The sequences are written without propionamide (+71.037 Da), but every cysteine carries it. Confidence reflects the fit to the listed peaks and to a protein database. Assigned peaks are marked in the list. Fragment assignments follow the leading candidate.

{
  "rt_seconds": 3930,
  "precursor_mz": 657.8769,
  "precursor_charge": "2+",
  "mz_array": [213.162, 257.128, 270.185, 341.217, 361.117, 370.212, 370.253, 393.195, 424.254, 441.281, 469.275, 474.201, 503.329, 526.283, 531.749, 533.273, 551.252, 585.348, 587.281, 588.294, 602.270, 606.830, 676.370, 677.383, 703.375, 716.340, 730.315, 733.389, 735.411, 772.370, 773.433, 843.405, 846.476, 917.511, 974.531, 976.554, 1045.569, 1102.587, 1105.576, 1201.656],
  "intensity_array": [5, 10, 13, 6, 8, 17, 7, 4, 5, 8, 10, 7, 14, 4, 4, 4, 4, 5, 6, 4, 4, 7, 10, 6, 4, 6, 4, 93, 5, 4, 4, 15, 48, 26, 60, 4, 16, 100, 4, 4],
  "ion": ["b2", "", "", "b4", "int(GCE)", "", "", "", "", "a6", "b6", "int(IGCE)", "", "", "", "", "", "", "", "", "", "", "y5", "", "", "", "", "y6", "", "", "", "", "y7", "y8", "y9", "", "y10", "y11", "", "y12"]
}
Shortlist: {"LVGAGAIGCELLK": "confident, 99%"}
Formula: C58H103N15O17S | Calculated mass: 1313.7377 Da | Precursor mass error: +1.2 ppm | Observed mass: 1313.739 Da | Peptide ends: one end was not made by the enzyme | Order not fixed by the main ion series: C9-K13

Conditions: Sample species: Homo sapiens. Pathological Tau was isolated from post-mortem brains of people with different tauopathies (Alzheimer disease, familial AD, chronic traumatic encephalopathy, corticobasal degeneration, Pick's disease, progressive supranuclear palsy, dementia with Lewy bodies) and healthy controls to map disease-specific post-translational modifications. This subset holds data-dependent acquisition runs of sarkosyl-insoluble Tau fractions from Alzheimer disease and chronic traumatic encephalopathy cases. The sample: material: cerebral cortex; clinical group: chronic traumatic encephalopathy; extract: sarkosyl-insoluble fraction. Peptides were generated by digestion with trypsin. For these measurements the instrument was timsTOF Pro.